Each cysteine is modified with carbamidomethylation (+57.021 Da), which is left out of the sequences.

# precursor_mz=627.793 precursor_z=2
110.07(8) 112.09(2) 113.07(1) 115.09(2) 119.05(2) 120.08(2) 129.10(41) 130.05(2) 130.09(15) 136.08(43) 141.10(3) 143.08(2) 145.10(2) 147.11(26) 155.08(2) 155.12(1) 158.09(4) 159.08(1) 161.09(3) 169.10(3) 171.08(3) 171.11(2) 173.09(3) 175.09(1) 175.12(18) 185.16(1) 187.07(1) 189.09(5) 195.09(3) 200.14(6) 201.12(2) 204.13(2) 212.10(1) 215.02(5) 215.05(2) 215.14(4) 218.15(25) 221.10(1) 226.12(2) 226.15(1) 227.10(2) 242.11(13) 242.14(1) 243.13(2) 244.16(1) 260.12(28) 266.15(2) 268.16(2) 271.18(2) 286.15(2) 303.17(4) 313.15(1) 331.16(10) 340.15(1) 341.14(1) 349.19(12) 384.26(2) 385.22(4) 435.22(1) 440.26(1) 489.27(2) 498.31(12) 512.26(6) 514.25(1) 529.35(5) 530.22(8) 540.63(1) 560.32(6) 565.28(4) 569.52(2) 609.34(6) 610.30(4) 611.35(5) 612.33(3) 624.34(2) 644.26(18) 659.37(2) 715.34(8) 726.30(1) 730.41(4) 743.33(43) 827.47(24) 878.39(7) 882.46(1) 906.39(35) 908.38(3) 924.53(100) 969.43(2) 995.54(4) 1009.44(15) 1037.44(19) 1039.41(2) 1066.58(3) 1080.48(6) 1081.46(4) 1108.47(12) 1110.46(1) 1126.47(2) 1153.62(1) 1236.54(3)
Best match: (ac)-SREDNVYMAK [near certain, 99%]
PTMs: acetylation on the N-terminus
Formula: C52H83N15O19S
Calculated mass: 1253.5710 Da
Cleavages seen: 8 of 9
Source protein: GF14b protein (GF14b, I1I791)
Protein positions: 2-11
Taxon: Brachypodium distachyon
Peak labels: 112.09 (Imm-R-17); 129.10 (y1-18); 130.05 (b1); 130.09 (y1-17); 136.08 (Imm-Y); 147.11 (y1); 200.14 (y2-18); 201.12 (y2-17); 218.15 (y2); 286.15 (b2); 349.19 (y3); 512.26 (y4); 530.22 (b4); 644.26 (b5); 715.34 (a6); 726.30 (b6-17); 743.33 (b6); 878.39 (a7); 906.39 (b7); 969.43 (y8); 1009.44 (a8); 1037.44 (b8); 1080.48 (a9); 1108.47 (b9)

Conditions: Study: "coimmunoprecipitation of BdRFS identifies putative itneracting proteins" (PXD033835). In terms of species, the sample is from Brachypodium distachyon. The study looks for proteins that interact with the Brachypodium distachyon Regulator of Stress and Flowering protein (BdRFS) in healthy leaf tissue. An N-terminally His-SUMO-tagged BdRFS, truncated by its first 45 residues to make it soluble, was used as bait for co-immunoprecipitation, and the eluted proteins were identified by LC-MS/MS. Conditions of this sample: material: leaf; health: healthy; extract: co-immunoprecipitation eluate, in-gel trypsin digest. Enzyme: trypsin. Measurements were performed with Q Exactive HF as the instrument. Peaks come from MaxQuant's processed lists, in which most multiply charged fragments are given as 1+.